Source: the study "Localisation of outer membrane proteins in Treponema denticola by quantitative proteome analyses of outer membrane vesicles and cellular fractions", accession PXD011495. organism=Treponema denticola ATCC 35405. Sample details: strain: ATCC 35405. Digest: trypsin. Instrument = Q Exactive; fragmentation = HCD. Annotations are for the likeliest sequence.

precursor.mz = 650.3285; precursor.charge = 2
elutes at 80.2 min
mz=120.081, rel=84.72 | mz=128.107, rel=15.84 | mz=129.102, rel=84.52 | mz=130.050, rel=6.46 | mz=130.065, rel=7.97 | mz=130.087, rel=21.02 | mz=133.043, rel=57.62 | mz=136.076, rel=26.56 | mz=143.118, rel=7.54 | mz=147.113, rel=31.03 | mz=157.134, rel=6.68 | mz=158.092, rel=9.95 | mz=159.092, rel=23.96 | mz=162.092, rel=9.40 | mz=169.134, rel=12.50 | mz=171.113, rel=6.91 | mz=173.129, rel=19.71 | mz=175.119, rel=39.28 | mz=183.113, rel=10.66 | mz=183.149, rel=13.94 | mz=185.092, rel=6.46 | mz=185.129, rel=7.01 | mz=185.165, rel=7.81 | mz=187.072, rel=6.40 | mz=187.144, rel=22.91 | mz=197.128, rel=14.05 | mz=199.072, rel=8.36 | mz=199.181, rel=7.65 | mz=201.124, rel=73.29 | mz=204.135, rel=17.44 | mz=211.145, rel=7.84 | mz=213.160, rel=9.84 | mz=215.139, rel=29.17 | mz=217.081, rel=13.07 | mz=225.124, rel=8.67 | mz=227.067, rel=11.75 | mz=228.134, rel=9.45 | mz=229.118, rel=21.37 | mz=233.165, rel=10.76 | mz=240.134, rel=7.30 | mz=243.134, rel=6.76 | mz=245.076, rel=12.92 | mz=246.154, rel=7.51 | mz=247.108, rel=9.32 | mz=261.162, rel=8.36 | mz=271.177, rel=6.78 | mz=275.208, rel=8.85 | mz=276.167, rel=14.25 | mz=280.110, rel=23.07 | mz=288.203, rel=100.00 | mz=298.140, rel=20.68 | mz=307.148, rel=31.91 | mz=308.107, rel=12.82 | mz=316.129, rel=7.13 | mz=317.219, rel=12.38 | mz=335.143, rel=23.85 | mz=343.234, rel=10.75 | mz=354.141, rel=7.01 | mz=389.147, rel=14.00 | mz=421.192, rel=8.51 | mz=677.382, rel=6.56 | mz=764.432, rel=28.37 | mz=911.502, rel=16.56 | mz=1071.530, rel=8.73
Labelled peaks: {"y_1 +R": 175.12, "y_2 +I": 288.20, "y_6": 764.43, "y_7 +F": 911.50, "y_8 +C(cam)": 1071.53, "b_2 +DL": 229.12, "b_3 +C(cam)": 389.15, "y_1-NH3": 158.09, "y_2-NH3": 271.18, "a_2": 201.12, "internal LC(cam)F": 421.19, "F immonium": 120.08, "C(cam) immonium": 133.04}
Leading candidate: DLC(cam)FLFTDIR (probable)
Modifications: carbamidomethylation on C3
Formula: C59H90N14O17S
Monoisotopic mass: 1298.6329 Da
Error: +7.3 ppm
Stretches of unproven order: D1-L2, L5-D8